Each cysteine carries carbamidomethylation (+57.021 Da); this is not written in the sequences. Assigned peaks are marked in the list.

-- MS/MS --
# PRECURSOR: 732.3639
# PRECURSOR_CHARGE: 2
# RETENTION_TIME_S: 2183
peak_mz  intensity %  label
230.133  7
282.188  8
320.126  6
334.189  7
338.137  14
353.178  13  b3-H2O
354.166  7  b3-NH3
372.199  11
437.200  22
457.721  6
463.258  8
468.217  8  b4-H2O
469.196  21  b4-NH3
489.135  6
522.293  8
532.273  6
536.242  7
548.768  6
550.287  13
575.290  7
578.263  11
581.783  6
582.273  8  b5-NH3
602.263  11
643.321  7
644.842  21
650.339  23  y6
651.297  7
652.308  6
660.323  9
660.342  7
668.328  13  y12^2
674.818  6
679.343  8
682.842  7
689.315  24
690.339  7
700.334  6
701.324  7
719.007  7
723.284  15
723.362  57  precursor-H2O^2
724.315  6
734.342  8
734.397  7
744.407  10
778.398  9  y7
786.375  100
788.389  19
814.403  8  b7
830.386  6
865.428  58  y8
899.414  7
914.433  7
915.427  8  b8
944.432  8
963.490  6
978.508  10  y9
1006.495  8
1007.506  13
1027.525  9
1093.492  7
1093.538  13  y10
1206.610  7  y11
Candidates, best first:
1. QEIDLSQTSDTVK (prob. 99%)
Error: -1.3 ppm; Matched intensity: 33%; Bond coverage: 8 of 12; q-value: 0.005

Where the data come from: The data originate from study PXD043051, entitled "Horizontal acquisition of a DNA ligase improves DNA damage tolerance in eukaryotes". Derived from Adineta vaga. Experimental condition: material: whole animal soluble protein extract. Enzymatic digestion was performed using trypsin. The instrument was timsTOF Pro.